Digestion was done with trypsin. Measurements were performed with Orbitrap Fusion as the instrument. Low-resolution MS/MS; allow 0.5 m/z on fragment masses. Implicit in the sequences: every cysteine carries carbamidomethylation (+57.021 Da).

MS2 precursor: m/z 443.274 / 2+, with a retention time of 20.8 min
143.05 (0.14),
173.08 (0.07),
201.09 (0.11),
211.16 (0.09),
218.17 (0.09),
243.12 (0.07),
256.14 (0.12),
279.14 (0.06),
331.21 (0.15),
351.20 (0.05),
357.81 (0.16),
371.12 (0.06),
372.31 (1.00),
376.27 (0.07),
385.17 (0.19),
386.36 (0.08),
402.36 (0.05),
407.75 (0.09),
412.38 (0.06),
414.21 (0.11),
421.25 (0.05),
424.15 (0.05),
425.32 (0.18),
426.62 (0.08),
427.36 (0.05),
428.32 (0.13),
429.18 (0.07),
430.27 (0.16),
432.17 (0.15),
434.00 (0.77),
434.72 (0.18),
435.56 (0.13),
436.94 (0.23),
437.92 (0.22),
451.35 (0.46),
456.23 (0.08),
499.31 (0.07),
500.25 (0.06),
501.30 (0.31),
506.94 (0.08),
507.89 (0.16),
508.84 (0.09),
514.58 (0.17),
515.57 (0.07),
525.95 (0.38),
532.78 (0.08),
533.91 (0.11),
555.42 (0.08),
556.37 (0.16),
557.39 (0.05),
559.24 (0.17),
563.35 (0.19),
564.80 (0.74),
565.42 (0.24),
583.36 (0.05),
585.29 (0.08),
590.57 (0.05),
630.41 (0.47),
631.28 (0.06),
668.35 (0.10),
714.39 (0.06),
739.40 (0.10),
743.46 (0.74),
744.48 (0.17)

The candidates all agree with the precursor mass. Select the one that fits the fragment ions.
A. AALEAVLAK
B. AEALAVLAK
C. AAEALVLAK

(A)

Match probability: 0.99
Identified fragments: 143.05 -> b2 | 201.09 -> y2-NH3 | 218.17 -> y2 | 256.14 -> b3 | 331.21 -> y3 | 372.31 -> y7²⁺ | 385.17 -> b4 | 407.75 -> y8²⁺ | 430.27 -> y4 | 434.00 -> precursor-H2O²⁺ | 456.23 -> b5 | 501.30 -> y5 | 555.42 -> b6 | 630.41 -> y6 | 631.28 -> y6 M+1 | 668.35 -> b7 | 739.40 -> b8 | 743.46 -> y7 | 744.48 -> y7 M+1